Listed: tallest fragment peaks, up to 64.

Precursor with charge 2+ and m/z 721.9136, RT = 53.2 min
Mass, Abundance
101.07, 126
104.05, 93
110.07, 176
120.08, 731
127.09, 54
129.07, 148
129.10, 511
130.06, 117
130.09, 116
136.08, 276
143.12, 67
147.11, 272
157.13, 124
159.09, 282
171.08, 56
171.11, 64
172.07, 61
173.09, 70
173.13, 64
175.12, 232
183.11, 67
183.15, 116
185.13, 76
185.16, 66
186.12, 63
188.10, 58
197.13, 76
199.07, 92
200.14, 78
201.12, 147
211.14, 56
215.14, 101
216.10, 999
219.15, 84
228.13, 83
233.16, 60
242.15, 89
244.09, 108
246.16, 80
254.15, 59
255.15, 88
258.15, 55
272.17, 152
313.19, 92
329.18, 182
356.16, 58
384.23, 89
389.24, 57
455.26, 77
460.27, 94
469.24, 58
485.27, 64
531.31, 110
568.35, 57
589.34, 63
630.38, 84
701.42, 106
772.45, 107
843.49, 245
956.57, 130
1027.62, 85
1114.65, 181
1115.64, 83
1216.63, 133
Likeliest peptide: TNISAIAAAVAAIEK
P(correct): 99%
PTMs: none
Chemical formula: C63H111N17O21
Monoisotopic mass: 1441.8140 Da
Matched intensity: 43%
Cleavages seen: 12 of 14
Observed mass: 1441.813 Da
Peptide ends: one end was not made by the enzyme
Order not shown by the fragments: T1-N2, I13-E14
Peak assignments: 129.10 y1-H2O, 130.09 y1-NH3, 147.11 y1, 188.10 a2, 199.07 b2-NH3, 216.10 b2, 242.15 internal-AAV, 258.15 y2-H2O, 313.19 internal-AAAV, 329.18 b3, 389.24 y3, 460.27 y4, 469.24 b5-H2O, 531.31 y5, 630.38 y6, 701.42 y7, 772.45 y8, 843.49 y9, 956.57 y10, 1027.62 y11, 1114.65 y12

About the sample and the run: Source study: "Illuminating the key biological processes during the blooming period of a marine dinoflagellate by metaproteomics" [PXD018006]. Source organism: Prorocentrum donghaiense. Recorded for this sample: material: cells (field phytoplankton); setting: coastal sea, dinoflagellate bloom area; extract: tryptic peptides, high-pH reversed-phase fraction. Peptides were generated by digestion with trypsin. The fragmentation method was HCD, and the measurements were made on Q Exactive HF.